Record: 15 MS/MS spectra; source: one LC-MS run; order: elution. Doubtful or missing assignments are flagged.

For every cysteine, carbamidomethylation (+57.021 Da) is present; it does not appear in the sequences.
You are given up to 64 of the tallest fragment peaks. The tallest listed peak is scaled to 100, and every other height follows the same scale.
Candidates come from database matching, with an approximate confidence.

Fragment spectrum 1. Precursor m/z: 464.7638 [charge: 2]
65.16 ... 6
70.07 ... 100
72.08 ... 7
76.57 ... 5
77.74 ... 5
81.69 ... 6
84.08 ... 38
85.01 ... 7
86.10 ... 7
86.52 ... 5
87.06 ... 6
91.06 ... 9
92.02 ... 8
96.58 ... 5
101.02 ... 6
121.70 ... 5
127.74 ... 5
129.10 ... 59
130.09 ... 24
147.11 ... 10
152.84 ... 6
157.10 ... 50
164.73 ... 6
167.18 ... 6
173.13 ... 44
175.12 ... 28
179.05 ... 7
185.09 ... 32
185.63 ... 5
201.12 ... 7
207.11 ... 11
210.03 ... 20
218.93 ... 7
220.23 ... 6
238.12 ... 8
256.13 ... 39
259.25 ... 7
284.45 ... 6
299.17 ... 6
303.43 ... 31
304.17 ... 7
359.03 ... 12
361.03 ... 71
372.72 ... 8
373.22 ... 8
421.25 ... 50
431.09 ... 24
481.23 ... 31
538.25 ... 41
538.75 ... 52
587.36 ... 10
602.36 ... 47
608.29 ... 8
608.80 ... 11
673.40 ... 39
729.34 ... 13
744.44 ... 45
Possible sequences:
- SPAAGLKER [0.90]
Monoisotopic mass: 927.5138 Da | Precursor error: -0.8 ppm | Backbone bonds with an ion: 6 of 8 | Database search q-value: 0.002
Annotated peaks:
70.07 Imm-P
84.08 Imm-K-NH3
86.10 Imm-L/I
157.10 a2
175.12 y1
185.09 b2
238.12 b3-H2O
256.13 b3
304.17 y2
372.72 y7++
421.25 y8++
602.36 y5
673.40 y6
744.44 y7

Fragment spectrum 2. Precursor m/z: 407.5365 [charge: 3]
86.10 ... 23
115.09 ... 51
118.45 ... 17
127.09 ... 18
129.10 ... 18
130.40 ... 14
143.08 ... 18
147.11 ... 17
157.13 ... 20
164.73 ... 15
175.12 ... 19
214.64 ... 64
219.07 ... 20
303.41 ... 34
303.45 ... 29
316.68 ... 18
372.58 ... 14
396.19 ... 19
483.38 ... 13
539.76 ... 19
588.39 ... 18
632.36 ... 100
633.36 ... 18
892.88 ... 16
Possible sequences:
- AADTTEPMTKR [0.65]
Annotated peaks:
115.09 a2
143.08 b2
175.12 y1
316.68 y5++
539.76 y9++
632.36 y5

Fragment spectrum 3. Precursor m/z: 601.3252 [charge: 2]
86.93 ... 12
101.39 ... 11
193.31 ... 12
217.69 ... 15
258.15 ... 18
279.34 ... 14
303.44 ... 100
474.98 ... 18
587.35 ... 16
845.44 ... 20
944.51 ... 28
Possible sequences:
- SAVVEEAKGSPK [0.90]
Monoisotopic mass: 1200.6350 Da | Precursor error: +0.7 ppm | Backbone bonds with an ion: 3 of 11 | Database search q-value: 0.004
Annotated peaks:
258.15 b3
587.35 y6
845.44 y8
944.51 y9

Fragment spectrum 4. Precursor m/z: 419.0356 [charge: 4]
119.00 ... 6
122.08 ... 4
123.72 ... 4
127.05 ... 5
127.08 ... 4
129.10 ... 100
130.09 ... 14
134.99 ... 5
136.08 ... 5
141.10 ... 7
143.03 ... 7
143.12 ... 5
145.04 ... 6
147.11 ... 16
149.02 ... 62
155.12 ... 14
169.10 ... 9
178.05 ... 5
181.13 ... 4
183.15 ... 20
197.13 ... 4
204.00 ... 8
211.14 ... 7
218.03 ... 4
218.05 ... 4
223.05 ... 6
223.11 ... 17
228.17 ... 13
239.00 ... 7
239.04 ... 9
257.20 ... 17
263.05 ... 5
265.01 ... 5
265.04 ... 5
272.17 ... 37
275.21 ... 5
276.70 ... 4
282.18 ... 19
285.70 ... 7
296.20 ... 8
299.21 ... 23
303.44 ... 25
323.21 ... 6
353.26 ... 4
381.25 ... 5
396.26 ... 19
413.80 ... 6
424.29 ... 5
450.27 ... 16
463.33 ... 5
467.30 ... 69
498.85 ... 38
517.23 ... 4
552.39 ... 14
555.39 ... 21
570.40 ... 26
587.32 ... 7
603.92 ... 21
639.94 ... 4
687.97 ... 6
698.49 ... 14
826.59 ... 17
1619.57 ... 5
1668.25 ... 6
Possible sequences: not identified

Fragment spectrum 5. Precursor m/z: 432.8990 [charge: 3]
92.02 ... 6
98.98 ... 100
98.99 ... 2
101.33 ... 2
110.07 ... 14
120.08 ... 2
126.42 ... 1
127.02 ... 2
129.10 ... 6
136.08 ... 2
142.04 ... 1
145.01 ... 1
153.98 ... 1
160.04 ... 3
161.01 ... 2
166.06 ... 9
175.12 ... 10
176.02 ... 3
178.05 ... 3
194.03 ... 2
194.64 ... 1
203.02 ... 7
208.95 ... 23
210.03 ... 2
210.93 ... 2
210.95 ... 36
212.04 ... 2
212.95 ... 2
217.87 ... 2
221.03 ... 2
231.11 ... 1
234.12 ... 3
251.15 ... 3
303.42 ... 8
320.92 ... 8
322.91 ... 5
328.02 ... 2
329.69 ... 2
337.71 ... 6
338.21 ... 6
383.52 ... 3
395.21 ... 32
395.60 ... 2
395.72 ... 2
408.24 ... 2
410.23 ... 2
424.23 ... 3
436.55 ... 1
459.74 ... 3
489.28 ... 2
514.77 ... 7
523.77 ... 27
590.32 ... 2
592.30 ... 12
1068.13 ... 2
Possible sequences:
- IHQEDRVMLR [0.75]
Annotated peaks:
110.07 Imm-H
175.12 y1
251.15 b2
337.71 y5++
395.21 y9+++
459.74 y7++
514.77 y8-H2O++
523.77 y8++
592.30 y9++

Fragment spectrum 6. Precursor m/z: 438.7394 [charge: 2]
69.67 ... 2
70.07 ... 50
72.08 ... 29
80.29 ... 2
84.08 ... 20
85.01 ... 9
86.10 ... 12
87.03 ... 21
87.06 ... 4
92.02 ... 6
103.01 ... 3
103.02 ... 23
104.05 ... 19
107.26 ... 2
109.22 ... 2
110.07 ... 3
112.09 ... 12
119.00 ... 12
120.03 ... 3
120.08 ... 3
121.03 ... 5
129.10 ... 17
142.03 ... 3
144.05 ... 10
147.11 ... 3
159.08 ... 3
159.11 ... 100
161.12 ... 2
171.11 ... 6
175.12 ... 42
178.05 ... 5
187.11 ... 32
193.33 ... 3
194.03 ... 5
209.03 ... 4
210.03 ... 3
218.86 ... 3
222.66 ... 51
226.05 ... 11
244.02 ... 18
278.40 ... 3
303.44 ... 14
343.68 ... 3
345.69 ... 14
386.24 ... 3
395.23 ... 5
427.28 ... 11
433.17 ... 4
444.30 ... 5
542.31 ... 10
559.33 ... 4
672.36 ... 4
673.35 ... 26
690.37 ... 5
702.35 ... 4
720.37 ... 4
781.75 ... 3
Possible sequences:
- SVMDLRR [0.85]
Monoisotopic mass: 875.4647 Da | Precursor error: -0.5 ppm | Backbone bonds with an ion: 5 of 6 | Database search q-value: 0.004
Annotated peaks:
72.08 Imm-V
86.10 Imm-L/I
104.05 Imm-M
112.09 Imm-R-NH3
159.11 a2
175.12 y1
187.11 b2
345.69 y5++
395.23 y6++
427.28 y3-NH3
433.17 b4
444.30 y3
542.31 y4-NH3
559.33 y4
672.36 y5-H2O
673.35 y5-NH3
690.37 y5
702.35 b6

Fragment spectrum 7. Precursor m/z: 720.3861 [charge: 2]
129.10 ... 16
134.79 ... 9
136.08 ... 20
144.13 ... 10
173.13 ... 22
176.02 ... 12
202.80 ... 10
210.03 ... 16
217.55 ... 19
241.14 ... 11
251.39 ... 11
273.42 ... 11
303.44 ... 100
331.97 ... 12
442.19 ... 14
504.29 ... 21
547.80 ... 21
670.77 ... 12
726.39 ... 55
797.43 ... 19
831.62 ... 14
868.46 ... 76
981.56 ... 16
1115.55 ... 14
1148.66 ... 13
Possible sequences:
- QTQTIAAPASAQPR [0.90]
Monoisotopic mass: 1438.7528 Da | Precursor error: +3.3 ppm | Backbone bonds with an ion: 4 of 13 | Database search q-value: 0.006
Annotated peaks:
442.19 b4-NH3
726.39 y7
797.43 y8
868.46 y9
981.56 y10

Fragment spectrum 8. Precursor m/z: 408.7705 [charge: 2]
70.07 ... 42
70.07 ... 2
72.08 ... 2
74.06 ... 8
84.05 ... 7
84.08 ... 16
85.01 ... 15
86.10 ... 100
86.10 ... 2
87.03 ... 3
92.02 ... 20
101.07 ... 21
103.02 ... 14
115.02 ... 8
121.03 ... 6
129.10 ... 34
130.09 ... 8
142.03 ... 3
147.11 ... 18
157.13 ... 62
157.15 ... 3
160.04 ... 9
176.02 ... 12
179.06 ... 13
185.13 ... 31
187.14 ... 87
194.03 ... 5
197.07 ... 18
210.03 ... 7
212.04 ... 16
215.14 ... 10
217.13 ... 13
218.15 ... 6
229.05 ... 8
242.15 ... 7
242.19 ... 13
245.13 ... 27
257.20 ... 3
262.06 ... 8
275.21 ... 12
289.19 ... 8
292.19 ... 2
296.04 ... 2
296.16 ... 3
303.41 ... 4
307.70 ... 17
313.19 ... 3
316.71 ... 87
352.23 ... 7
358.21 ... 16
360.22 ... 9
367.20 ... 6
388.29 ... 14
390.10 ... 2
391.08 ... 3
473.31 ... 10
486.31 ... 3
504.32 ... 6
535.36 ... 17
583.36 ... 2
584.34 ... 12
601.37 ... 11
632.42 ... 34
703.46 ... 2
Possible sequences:
- LAPFIKK [0.95]
Monoisotopic mass: 815.5269 Da | Precursor error: -0.6 ppm | Backbone bonds with an ion: 6 of 6 | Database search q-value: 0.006
Annotated peaks:
70.07 Imm-P
84.08 Imm-K-NH3
86.10 Imm-L/I
129.10 y1-H2O
130.09 y1-NH3
147.11 y1
157.13 a2
185.13 b2
217.13 internal PF-CO
242.19 internal IK
245.13 internal PF
257.20 y2-H2O
275.21 y2
316.71 y5++
352.23 y6++
358.21 internal PFI
388.29 y3
486.31 internal PFIK
535.36 y4
632.42 y5
703.46 y6

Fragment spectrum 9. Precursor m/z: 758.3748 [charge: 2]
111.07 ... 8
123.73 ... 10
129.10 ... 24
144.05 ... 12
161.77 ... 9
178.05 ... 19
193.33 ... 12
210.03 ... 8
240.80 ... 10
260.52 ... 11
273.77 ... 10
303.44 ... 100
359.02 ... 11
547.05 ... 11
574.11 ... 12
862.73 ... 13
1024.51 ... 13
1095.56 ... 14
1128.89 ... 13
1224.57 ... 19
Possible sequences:
- KYEAGEATQYISR [0.90]
Monoisotopic mass: 1514.7365 Da | Precursor error: -1.0 ppm | Backbone bonds with an ion: 3 of 12 | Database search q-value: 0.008
Annotated peaks:
1024.51 y9
1095.56 y10
1224.57 y11

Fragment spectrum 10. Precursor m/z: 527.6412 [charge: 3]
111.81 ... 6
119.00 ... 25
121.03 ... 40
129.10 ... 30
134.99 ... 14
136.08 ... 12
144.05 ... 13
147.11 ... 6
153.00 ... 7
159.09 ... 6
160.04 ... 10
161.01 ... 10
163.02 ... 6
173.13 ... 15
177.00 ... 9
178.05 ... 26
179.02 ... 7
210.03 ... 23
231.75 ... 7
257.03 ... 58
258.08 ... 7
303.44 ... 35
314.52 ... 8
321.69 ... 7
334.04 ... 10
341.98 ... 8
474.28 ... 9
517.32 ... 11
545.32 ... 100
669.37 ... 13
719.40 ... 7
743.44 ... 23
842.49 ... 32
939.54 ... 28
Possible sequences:
- RFVAAPPPKVNAWK [0.85]
Monoisotopic mass: 1579.8987 Da | Precursor error: +1.9 ppm | Backbone bonds with an ion: 5 of 13 | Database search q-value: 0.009
Annotated peaks:
129.10 y1-H2O
147.11 y1
159.09 Imm-W
321.69 b6++
474.28 b4
517.32 a5
545.32 b5
842.49 y7
939.54 y8

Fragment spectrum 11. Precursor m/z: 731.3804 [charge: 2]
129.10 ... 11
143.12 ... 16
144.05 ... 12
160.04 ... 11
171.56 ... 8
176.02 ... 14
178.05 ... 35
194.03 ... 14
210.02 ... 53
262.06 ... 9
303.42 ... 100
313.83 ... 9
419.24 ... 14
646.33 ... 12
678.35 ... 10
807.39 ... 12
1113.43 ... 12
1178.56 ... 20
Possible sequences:
- AVIDQKECVPFR [0.90]
Monoisotopic mass: 1460.7446 Da | Precursor error: +1.1 ppm | Backbone bonds with an ion: 5 of 11 | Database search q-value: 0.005
Annotated peaks:
143.12 a2
419.24 y3
646.33 y10++
678.35 y5
807.39 y6
1178.56 y9

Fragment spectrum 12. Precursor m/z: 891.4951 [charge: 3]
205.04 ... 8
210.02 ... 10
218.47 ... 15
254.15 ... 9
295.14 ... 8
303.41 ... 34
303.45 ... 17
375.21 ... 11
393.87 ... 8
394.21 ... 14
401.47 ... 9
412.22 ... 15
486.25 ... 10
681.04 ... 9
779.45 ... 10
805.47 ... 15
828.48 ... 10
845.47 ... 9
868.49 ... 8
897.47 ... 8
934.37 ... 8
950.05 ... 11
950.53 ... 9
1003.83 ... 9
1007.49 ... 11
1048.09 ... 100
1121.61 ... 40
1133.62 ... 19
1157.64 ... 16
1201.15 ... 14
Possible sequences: not identified

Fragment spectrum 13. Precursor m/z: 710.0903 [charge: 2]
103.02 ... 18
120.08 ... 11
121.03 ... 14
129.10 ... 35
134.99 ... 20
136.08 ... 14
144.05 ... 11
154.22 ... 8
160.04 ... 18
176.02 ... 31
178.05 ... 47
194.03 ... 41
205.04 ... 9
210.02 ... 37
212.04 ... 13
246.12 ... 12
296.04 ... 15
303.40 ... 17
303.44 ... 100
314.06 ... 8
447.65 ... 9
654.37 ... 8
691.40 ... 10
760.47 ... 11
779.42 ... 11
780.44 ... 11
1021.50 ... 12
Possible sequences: unknown

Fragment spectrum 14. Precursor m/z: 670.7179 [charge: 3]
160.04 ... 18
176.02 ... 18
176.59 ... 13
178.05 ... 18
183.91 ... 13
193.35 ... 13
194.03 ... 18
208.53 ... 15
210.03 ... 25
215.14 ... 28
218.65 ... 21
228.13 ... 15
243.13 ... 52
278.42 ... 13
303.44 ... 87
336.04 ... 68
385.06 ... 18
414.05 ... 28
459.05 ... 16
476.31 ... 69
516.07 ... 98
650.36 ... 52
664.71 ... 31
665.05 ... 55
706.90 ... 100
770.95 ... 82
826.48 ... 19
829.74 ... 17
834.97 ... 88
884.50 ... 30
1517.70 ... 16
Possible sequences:
- ELVQKLNEQLIELRER [0.90]
Monoisotopic mass: 2009.1269 Da | Precursor error: +2.5 ppm | Backbone bonds with an ion: 5 of 15 | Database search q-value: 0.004
Annotated peaks:
215.14 a2
228.13 internal VQ
243.13 b2
650.36 y10++
664.71 precursor-H2O+++
665.05 precursor-NH3+++
706.90 y11++
770.95 y12++
834.97 y13++
884.50 y14++

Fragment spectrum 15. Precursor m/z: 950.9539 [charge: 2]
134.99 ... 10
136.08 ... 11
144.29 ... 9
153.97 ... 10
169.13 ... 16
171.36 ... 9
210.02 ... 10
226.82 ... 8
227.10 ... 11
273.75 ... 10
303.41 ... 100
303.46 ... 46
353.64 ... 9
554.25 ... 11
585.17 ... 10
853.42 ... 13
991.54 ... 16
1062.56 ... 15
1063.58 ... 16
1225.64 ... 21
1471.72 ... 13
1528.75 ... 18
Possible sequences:
- IMQGDMYAYLQALMPR [0.90]
Monoisotopic mass: 1899.9045 Da | Precursor error: -5.9 ppm | Backbone bonds with an ion: 5 of 15 | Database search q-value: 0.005
Annotated peaks:
136.08 Imm-Y
991.54 y8
1062.56 y9
1225.64 y10
1471.72 y12
1528.75 y13

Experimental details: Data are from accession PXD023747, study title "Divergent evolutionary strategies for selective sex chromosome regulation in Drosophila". Species: Drosophila virilis. The study asks how the dosage compensation complex selects X-chromosome binding sites in Drosophila virilis compared with D. melanogaster. FLAG-tagged virilis MSL2 was affinity-purified and its interacting proteins identified by label-free mass spectrometry against FLAG-only control pull-downs, with 4 biological replicates each. The sample: treatment: FLAG pull-down of MSL2vir-FLAG; extract: anti-FLAG affinity purification, on-bead tryptic digest. Proteolysis: trypsin. The instrument in this experiment was Q Exactive HF; ions were fragmented by HCD.